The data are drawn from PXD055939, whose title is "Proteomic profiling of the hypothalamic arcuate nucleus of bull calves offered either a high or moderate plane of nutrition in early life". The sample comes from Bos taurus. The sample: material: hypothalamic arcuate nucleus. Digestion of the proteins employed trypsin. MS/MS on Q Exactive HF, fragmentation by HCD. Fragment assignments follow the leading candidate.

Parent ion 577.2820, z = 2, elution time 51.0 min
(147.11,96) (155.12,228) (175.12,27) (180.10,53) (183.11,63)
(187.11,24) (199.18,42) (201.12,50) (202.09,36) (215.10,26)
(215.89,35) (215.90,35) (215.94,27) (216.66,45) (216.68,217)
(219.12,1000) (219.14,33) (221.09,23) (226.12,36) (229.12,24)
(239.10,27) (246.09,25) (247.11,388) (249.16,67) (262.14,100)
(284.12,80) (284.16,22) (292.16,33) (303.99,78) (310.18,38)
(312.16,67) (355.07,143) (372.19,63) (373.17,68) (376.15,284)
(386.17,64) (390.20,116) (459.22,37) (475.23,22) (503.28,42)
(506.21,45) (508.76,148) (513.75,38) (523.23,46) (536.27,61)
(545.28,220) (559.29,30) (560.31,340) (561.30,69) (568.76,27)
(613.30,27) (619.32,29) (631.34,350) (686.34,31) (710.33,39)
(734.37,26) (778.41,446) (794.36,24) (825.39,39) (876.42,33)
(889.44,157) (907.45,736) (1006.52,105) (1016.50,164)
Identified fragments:
- 147.11: y1+ +K
- 262.14: y2+ +D
- 390.20: y3+ +Q
- 503.28: y4+ +L
- 560.31: y5+ +G
- 631.34: y6+ +A
- 778.41: y7+ +F
- 907.45: y8+ +E
- 1006.52: y9+ +V
- 247.11: b2+ +M(+15.99)V
- 376.15: b3+ +E
- 523.23: b4+ +F
- 372.19: y3-H2O+
- 373.17: y3-NH3+
- 889.44: y8-H2O+
- 183.11: b2-CH4SO+
- 312.16: b3-CH4SO+
- 459.22: b4-CH4SO+
- 219.12: a2+
- 545.28: precursor-CH4SO++
- 568.76: precursor-NH3++
- 201.12: internal-VE-CO
- 229.12: internal-VE
First choice: M(+15.99)VEFAGLQDK, 0.99
Molecular formula: C50H80N12O17S
Calculated mass: 1152.5485 Da
Mass error: +0.8 ppm
Share of listed intensity explained: 68%
Backbone bonds with an ion: 9 of 9
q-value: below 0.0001
Protein: Catechol O-methyltransferase (COMT, A7MBI7)
Position in protein: 153-162
Measured neutral mass: 1152.549 Da